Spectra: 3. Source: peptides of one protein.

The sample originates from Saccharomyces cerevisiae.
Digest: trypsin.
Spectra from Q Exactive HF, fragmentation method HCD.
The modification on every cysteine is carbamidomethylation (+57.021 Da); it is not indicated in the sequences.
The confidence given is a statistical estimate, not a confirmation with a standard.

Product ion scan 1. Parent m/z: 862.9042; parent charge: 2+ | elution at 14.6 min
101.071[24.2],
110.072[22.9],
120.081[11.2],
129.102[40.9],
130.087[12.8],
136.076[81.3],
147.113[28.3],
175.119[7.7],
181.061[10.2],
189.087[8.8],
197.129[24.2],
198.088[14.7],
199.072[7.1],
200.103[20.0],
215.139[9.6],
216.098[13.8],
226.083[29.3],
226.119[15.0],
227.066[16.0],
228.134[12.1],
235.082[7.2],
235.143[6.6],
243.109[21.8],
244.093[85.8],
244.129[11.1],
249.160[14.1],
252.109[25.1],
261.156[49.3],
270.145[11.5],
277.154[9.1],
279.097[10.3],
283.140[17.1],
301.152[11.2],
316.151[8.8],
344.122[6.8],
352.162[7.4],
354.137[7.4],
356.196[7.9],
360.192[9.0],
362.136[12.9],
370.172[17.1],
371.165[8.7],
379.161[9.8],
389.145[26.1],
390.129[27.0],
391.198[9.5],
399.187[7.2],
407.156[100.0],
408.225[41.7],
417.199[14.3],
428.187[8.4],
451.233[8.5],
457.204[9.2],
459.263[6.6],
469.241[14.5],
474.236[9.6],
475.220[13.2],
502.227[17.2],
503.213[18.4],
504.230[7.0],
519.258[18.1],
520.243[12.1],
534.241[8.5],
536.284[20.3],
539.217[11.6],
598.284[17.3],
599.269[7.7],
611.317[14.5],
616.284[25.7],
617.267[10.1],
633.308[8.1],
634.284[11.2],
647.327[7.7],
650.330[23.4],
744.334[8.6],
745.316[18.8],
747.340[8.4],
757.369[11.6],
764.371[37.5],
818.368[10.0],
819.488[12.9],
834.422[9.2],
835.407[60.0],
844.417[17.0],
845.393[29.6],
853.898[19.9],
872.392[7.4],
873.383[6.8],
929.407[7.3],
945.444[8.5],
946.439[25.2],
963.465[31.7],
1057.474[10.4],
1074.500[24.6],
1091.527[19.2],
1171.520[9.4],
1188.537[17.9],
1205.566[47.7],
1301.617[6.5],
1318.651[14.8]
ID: QDYLNQQANNQFNK (near certain)
Matched peaks: a1 101.071; immonium F 120.081; y1-H2O 129.102; y1-NH3 130.087; immonium Y 136.076; y1 147.113; QA internal 200.103; a2 216.098; b2-H2O 226.083; b2-NH3 227.066; LN internal 228.134; NQ internal 243.109; b2 244.093; y2-NH3 244.129; YL-CO internal 249.160; y2 261.156; YL internal 277.154; DY internal 279.097; LNQ internal 356.196; NQQ internal 371.165; a3 379.161; b3-H2O 389.145; b3-NH3 390.129; y3-NH3 391.198; b3 407.156; y3 408.225; QANN internal 428.187; b4-H2O 502.227; b4-NH3 503.213; y4-NH3 519.258; b4 520.243; y4 536.284; b5 634.284; y5 650.330; b6-H2O 744.334; b6-NH3 745.316; y6-NH3 747.340; y6 764.371; y7 835.407; parent-H2O++ 853.898; b7-H2O 872.392; y8-NH3 946.439; y8 963.465; b9-H2O 1057.474; y9-NH3 1074.500; y9 1091.527; b10-H2O 1171.520; y10-NH3 1188.537; y10 1205.566; y11-NH3 1301.617; y11 1318.651

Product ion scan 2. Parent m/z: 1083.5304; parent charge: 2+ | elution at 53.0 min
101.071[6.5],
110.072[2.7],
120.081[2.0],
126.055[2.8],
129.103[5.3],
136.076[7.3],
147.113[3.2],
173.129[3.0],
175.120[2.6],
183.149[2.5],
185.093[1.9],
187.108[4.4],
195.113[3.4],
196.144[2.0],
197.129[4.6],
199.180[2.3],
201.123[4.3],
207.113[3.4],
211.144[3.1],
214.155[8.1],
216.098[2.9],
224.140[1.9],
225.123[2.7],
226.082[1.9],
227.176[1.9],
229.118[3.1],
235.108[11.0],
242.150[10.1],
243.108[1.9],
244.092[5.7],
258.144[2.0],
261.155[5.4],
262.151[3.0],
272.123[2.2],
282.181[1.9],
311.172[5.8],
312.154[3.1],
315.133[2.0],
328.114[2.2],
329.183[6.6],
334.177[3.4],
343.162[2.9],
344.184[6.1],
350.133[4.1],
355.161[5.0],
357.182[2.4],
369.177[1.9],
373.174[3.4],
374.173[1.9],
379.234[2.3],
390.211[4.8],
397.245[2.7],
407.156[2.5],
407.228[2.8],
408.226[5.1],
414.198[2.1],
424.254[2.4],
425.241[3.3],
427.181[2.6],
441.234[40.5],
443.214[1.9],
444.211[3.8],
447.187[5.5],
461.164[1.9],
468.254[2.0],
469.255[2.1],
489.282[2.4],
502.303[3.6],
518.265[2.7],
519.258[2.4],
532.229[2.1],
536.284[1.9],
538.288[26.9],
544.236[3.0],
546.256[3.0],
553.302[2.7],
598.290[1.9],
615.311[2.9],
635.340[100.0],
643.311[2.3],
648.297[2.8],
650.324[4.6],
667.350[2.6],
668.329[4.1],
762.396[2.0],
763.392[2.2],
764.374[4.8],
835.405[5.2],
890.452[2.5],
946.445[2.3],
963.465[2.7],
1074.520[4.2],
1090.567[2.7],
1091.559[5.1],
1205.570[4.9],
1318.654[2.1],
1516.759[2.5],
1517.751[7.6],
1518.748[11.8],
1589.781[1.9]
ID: QLSLQDYLNQQANNQFNK (near certain)
Matched peaks: a1 101.071; immonium F 120.081; y1-H2O 129.103; immonium Y 136.076; y1 147.113; a2 214.155; b2-H2O 224.140; b2-NH3 225.123; b2 242.150; y2 261.155; b3-H2O 311.172; b3-NH3 312.154; b3 329.183; y3-H2O 390.211; QDY internal 407.156; y3 408.226; b4-H2O 424.254; b4-NH3 425.241; SLQD internal 444.211; y4-NH3 519.258; y4 536.284; b5-NH3 553.302; y5 650.324; b6-H2O 667.350; b6-NH3 668.329; y6 764.374; y7 835.405; y8-NH3 946.445; y8 963.465; parent-H2O++ 1074.520; y10 1205.570; y11 1318.654; b13 1516.759

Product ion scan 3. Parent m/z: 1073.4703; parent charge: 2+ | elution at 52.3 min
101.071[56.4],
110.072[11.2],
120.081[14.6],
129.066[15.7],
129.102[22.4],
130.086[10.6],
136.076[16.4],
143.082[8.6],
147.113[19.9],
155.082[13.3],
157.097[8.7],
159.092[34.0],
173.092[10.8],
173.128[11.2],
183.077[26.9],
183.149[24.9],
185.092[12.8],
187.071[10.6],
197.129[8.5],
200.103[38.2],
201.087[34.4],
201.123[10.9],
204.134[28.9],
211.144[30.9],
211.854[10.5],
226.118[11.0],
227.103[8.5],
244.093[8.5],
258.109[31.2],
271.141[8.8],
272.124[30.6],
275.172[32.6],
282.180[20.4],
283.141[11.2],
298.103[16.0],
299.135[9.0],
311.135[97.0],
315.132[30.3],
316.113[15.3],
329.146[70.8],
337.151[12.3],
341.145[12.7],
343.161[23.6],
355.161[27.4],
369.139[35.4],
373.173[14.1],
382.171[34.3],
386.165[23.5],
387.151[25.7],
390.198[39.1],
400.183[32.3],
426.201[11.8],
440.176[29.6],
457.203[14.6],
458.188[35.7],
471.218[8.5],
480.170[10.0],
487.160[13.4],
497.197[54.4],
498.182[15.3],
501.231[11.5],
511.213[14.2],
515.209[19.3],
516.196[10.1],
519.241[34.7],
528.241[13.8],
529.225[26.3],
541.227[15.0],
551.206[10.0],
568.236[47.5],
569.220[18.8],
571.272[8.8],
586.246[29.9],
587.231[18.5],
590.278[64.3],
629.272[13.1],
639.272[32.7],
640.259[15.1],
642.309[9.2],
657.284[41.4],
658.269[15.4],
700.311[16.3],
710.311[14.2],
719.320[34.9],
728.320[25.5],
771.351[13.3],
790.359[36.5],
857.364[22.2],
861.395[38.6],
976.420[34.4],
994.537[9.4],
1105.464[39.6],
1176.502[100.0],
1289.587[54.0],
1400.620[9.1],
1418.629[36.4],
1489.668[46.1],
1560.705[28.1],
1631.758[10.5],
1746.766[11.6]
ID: EAQADAAAEIAEDAAEAEDAGK (near certain)
Matched peaks: immonium Q 101.071; AG internal 129.066; y1-H2O 129.102; y1-NH3 130.086; AA internal 143.082; y1 147.113; a2 173.092; b2-H2O 183.077; AD internal 187.071; AQ internal 200.103; b2 201.087; y2 204.134; DAG internal 244.093; ADA internal 258.109; AQA internal 271.141; AAE internal 272.124; y3 275.172; AED-H2O internal 298.103; b3-H2O 311.135; QAD internal 315.132; AED internal 316.113; b3 329.146; AAAE internal 343.161; y4-NH3 373.173; b4-H2O 382.171; AQAD internal 386.165; AEDA internal 387.151; y4 390.198; b4 400.183; b5-H2O 497.197; b5-NH3 498.182; y5-H2O 501.231; b5 515.209; y5 519.241; b6-H2O 568.236; b6-NH3 569.220; b6 586.246; y6 590.278; b7-H2O 639.272; b7-NH3 640.259; b7 657.284; b8-H2O 710.311; y7 719.320; b8 728.320; y8 790.359; b9 857.364; y9 861.395; y10 976.420; y11 1105.464; y12 1176.502; y13 1289.587; y14-H2O 1400.620; y14 1418.629; y15 1489.668; y16 1560.705; y18 1746.766

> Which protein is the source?
Suppressor protein STM1 (STM1, P39015).

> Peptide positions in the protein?
EAQADAAAEIAEDAAEAEDAGK (122-143), QLSLQDYLNQQANNQFNK (148-165), QDYLNQQANNQFNK (152-165).

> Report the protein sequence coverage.
Coverage = 40/273 residues = 15%.